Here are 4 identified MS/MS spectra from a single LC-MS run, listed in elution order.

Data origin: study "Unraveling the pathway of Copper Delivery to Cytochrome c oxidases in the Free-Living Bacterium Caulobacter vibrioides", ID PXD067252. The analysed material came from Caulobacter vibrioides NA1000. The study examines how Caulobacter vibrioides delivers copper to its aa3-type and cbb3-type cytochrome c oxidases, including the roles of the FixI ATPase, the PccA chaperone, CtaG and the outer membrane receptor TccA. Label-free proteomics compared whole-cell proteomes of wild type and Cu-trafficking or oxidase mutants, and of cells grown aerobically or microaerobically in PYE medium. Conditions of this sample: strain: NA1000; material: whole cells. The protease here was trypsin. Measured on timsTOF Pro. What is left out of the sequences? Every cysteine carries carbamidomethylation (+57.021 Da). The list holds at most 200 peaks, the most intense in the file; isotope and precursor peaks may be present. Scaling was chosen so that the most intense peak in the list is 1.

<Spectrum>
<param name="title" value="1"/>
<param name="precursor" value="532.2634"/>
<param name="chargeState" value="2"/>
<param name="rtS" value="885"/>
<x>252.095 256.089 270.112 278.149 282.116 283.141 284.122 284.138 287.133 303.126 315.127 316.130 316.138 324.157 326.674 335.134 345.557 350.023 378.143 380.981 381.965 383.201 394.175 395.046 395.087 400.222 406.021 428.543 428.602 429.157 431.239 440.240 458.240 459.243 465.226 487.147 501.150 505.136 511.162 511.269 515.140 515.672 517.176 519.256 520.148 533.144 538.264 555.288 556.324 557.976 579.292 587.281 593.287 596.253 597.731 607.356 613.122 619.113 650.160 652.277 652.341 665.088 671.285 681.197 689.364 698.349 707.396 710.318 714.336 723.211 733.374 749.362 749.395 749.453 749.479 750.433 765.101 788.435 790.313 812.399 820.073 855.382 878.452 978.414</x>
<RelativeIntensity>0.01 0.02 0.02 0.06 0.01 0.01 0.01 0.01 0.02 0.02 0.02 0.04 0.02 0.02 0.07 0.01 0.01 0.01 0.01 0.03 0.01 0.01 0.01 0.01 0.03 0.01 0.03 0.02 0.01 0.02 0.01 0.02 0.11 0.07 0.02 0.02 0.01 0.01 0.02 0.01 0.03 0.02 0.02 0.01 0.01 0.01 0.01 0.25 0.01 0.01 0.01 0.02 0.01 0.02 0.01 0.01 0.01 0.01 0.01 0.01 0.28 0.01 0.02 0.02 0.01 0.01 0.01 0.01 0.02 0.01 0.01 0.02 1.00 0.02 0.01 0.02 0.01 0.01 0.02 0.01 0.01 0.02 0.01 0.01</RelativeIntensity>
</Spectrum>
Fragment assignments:
y4+	458.240
y5+	555.288
y5++	278.149
y6+	652.341
y6++	326.674
y7+	749.395
b4+	315.127
y5-NH3+	538.264
b5-H2O+	394.175
a4+	287.133
internal-PEG	284.122
internal-EPP	324.157
y4+ iso1	459.243
Hits:
1. GGAEPPPPEGR (90%)
Share of listed intensity explained: 65%
Organism: Caulobacter vibrioides

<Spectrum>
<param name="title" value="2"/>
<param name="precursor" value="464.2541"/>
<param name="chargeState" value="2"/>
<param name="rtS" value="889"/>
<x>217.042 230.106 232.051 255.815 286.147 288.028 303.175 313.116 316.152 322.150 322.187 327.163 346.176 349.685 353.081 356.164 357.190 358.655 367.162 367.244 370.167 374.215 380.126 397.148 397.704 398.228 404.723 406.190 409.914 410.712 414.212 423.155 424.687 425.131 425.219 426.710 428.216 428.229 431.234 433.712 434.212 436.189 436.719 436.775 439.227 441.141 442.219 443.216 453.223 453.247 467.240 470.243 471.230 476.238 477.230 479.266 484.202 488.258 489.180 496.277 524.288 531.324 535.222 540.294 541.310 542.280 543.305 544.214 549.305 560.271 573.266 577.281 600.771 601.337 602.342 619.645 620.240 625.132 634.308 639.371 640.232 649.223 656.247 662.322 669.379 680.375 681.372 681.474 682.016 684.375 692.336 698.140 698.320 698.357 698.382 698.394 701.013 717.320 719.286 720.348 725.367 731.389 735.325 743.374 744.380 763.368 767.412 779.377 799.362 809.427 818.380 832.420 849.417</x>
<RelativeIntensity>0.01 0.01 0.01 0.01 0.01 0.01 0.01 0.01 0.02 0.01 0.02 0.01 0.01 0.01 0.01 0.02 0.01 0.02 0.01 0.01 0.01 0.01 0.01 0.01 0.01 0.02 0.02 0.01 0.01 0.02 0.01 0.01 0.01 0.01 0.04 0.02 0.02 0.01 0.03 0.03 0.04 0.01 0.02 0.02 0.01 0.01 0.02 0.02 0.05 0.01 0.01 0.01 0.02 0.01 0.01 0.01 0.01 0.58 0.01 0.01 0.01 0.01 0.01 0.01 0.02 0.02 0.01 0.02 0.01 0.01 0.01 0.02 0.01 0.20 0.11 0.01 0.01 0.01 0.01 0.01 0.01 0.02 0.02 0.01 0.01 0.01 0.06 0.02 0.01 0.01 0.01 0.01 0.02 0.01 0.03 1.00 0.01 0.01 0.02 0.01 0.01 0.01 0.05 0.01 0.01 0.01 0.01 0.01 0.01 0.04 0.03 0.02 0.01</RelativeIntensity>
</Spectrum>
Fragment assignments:
y3+	303.175
y4+	374.215
y5+	431.234
y6+	488.258
y7+	601.337
y8+	698.394
b3+	327.163
y3-NH3+	286.147
y4-NH3+	357.190
y5-NH3+	414.212
y6-NH3+	471.230
y8-NH3+	681.372
y9-NH3+	809.427
b5-H2O+	479.266
y7+ iso1	602.342
Hits:
1. TQPIGGAGAR (99%)
Share of listed intensity explained: 61%
Organism: Caulobacter vibrioides

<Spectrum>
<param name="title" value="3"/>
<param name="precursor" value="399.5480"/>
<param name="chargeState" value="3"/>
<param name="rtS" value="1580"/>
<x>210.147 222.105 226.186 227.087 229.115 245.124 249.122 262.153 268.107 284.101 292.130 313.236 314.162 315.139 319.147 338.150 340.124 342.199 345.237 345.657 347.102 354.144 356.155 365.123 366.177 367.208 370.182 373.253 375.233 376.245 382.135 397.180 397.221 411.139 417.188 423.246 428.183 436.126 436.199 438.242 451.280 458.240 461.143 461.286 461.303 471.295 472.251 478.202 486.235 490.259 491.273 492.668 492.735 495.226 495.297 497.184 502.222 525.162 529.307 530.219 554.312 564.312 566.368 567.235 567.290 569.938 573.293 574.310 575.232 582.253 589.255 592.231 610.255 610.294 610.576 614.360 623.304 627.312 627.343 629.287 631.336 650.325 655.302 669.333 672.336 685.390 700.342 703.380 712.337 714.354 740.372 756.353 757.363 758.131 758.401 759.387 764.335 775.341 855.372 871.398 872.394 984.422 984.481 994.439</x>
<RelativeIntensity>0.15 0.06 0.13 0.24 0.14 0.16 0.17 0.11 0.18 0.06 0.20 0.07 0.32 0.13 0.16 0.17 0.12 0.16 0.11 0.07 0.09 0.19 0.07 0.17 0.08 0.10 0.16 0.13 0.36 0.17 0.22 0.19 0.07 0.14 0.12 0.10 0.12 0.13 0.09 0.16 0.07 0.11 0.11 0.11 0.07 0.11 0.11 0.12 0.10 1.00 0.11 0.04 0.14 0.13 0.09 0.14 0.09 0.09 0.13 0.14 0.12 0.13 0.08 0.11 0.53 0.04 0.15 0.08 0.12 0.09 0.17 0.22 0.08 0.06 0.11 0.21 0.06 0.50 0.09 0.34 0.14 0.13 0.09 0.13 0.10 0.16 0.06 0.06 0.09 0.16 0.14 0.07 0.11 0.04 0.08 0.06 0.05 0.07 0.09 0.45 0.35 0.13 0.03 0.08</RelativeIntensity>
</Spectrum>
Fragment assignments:
y2+	262.153
y3+	375.233
y4+	490.259
y5+	627.312
y5++	314.162
y6+	756.353
y7+	871.398
y7++	436.199
y8+	984.481
y8++	492.735
y2-NH3+	245.124
y4-H2O+	472.251
y5-NH3+	610.294
internal-LID	342.199
internal-HDI	366.177
internal-DEH	382.135
y7+ iso1	872.394
Hits:
1. VLIDEHDISR (99%)
Share of listed intensity explained: 28%
Organism: Caulobacter vibrioides

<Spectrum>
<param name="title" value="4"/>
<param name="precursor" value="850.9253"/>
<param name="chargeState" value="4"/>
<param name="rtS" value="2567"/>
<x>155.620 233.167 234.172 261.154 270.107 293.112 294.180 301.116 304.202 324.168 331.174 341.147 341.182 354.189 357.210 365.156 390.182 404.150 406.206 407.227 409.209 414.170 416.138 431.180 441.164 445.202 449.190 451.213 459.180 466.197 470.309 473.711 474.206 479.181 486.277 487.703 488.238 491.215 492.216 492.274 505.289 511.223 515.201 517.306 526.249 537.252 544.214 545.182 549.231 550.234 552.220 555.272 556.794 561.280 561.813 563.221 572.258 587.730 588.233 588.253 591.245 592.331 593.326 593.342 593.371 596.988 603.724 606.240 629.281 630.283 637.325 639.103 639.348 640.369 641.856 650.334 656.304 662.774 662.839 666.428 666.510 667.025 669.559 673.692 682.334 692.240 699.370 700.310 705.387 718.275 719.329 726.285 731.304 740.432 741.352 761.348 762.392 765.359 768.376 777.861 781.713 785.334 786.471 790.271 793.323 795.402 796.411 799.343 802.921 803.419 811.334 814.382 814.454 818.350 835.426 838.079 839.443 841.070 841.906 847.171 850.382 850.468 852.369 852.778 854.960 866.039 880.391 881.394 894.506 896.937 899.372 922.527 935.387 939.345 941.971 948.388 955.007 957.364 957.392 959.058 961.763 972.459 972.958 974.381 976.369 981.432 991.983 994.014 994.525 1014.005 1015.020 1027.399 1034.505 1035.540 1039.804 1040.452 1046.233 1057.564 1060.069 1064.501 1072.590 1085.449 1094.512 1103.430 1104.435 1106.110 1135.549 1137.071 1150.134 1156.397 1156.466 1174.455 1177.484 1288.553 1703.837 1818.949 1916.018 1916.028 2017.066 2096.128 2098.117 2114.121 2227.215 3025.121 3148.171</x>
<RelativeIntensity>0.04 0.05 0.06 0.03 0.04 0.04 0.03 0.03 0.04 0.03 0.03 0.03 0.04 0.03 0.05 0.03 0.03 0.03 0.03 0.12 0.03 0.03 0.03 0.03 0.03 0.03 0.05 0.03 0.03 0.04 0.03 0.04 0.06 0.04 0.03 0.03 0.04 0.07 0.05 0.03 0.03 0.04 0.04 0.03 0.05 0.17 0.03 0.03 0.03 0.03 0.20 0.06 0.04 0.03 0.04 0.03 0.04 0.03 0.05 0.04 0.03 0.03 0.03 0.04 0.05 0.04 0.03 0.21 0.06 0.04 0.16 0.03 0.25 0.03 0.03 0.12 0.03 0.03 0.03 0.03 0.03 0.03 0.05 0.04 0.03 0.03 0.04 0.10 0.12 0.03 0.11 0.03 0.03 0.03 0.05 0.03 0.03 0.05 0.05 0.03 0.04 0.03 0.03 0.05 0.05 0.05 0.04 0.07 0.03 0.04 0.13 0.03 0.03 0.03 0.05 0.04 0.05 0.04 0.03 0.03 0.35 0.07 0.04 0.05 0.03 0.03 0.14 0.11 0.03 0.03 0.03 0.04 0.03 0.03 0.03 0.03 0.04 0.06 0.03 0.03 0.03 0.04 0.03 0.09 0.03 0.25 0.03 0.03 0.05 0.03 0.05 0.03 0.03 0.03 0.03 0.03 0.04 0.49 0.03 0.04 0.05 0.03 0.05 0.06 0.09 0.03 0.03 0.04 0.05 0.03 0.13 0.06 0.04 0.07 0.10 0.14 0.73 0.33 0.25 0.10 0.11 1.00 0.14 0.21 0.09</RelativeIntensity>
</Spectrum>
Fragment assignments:
y3+	407.227
y6++	354.189
y11++	640.369
y13++	762.392
y16+	1818.949
y17+	1916.018
y17+++	639.348
y18+	2017.066
y19+	2114.121
y19++	1057.564
y19+++	705.387
y20+	2227.215
b4+	511.223
b7+	811.334
b8+	974.381
b9+	1103.430
b10+	1174.455
y14-H2O++	802.921
y14-NH3++	803.419
y19-H2O+	2096.128
b7-H2O+	793.323
b8-NH3+	957.364
b10-H2O+	1156.466
internal-YE	293.112
internal-PPV	294.180
internal-DGQ	301.116
internal-TFDD	479.181
internal-PPVVED	637.325
Hits:
1. FTFDDGQYEALPTPPVVEDPLKFSDGKPYK (90%)
Share of listed intensity explained: 36%
Organism: Caulobacter vibrioides
Probable co-eluting peptide: FLDDDLTDDIMCVK, 2+, precursor 850.38. Ions: b4+ 491.215, y4+ 537.252, b5+ 606.240, y5+ 650.334, b6+ 719.329, y6+ 765.359, y7+ 880.391